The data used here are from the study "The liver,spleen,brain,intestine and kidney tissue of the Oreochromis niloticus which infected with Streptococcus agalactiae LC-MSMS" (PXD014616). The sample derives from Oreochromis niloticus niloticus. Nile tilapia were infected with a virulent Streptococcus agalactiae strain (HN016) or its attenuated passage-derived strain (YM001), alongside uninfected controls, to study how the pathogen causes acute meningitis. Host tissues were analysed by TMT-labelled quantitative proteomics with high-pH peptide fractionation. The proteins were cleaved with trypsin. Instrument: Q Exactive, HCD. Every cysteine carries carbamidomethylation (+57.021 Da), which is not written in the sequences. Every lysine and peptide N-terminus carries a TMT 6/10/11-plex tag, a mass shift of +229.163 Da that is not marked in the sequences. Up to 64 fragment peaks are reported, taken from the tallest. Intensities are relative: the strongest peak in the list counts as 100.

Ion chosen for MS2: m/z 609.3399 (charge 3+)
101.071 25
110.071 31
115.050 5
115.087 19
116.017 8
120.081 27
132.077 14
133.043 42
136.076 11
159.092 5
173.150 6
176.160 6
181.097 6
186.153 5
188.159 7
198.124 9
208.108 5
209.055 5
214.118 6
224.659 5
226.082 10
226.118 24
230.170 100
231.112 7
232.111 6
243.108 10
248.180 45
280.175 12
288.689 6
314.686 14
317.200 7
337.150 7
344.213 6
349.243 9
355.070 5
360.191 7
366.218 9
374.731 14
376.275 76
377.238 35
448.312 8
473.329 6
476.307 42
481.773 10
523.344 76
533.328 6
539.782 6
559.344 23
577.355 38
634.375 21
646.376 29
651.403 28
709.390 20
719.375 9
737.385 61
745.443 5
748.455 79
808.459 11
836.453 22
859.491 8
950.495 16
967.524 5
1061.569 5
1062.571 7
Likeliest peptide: FVTCVNQPQFK (confident)
PTMs: only the fixed ones | Calculated mass: 1824.9962 Da | Bonds covered: 10 of 10 | Protein match: Eukaryotic translation elongation factor 1 gamma (EEF1G, A0A669B9X7) | Taxon: Oreochromis niloticus | Termini: one end was not made by the enzyme | Stretches of unproven order: none
Fragment assignments: 376.275 = y1; 523.344 = y2; 651.403 = y3; 748.455 = y4; 374.731 = y4++; 377.238 = b1; 476.307 = b2; 577.355 = b3; 737.385 = b4; 836.453 = b5; 950.495 = b6; 634.375 = y3-NH3; 366.218 = y4-NH3++; 859.491 = y5-NH3; 559.344 = b3-H2O; 719.375 = b4-H2O; 349.243 = a1; 448.312 = a2; 709.390 = a4; 808.459 = a5; 198.124 = internal QP-CO; 214.118 = internal VN; 226.118 = internal QP; 243.108 = internal NQ; 101.071 = immonium Q; 120.081 = immonium F; 133.043 = immonium C(cam); 230.170 = tag ion